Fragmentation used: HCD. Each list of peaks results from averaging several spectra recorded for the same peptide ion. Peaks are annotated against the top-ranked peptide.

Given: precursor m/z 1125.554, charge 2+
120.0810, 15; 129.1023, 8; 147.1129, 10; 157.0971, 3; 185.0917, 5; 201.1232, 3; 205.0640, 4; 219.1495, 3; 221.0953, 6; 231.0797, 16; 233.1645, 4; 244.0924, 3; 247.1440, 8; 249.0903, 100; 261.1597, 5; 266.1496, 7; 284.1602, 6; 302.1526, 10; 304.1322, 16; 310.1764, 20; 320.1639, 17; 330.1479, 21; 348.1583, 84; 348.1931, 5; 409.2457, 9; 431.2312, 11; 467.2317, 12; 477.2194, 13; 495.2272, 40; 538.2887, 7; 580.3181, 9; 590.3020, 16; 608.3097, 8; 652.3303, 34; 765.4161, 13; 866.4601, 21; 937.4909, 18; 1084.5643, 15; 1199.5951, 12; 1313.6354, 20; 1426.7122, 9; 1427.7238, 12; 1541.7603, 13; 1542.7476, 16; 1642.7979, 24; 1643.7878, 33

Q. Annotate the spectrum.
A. y1 +K (147.1129), y2 +Y (310.1764), y3 +V (409.2457), y4 +E (538.2887), y5 +N (652.3303), y6 +I (765.4161), y7 +T (866.4601), y9 +FA (1084.5643), y10 +D (1199.5951), y12 +LN (1426.7122), y13 +D (1541.7603), y14 +T (1642.7979), b2 +M[Oxidation]T (249.0903), b3 +V (348.1583), b4 +F (495.2272), b5 +I (608.3097), y1-H2O (129.1023), b2-CH4SO (185.0917), b2-H2O (231.0797), b3-CH4SO (284.1602), b3-H2O (330.1479), b4-CH4SO (431.2312), b4-H2O (477.2194), b5-H2O (590.3020), a2 (221.0953), a3 (320.1639), a4 (467.2317), a5 (580.3181), int(TV) (201.1232), int(VF-CO) (219.1495), int(FI-CO) (233.1645), int(NE) (244.0924), int(VF) (247.1440), int(FI) (261.1597), int(TVF) (348.1931), imm(F) (120.0810), y12 iso1 (1427.7238), y13 iso1 (1542.7476), y14 iso1 (1643.7878)

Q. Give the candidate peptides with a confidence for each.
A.
1. M[Oxidation]TVFITDLNDFATINEVYK: 99%